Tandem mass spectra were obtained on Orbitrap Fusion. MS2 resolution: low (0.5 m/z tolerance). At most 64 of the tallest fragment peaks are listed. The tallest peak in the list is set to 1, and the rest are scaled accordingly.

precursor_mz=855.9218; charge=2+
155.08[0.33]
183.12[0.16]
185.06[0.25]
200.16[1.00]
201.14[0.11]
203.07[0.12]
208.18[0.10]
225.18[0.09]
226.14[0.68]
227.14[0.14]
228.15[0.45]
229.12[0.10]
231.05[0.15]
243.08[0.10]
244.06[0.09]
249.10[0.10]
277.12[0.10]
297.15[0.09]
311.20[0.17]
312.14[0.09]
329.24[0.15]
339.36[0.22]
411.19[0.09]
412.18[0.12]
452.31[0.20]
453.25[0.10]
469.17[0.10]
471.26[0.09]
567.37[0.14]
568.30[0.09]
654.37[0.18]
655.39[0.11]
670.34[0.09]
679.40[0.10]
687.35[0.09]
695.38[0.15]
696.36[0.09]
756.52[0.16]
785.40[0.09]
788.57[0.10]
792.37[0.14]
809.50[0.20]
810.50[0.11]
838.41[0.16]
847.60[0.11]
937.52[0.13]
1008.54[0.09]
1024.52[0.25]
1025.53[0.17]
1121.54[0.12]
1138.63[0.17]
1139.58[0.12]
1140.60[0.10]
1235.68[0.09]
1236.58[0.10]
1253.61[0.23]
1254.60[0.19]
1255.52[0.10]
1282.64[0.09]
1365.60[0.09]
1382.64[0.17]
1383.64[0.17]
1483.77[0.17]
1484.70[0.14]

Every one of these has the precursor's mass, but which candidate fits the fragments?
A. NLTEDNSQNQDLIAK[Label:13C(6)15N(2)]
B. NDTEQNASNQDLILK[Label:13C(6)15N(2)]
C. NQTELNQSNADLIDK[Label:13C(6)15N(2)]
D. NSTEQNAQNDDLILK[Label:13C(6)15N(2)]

Choose A, NLTEDNSQNQDLIAK[Label:13C(6)15N(2)].

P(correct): 99%
Assignments:
* 155.08 = y1
* 226.14 = y2
* 339.36 = y3
* 452.31 = y4
* 567.37 = y5
* 695.38 = y6
* 809.50 = y7
* 937.52 = y8
* 469.17 = y8++
* 1024.52 = y9
* 1138.63 = y10
* 1253.61 = y11
* 1382.64 = y12
* 1483.77 = y13
* 228.15 = b2
* 329.24 = b3
* 687.35 = b6
* 208.18 = y2-H2O
* 1121.54 = y10-NH3
* 1236.58 = y11-NH3
* 1365.60 = y12-NH3
* 311.20 = b3-H2O
* 670.34 = b6-NH3
* 200.16 = a2
* 696.36 = y6 13C
* 810.50 = y7 13C
* 1025.53 = y9 13C
* 1139.58 = y10 13C
* 1254.60 = y11 13C
* 1383.64 = y12 13C
* 1484.70 = y13 13C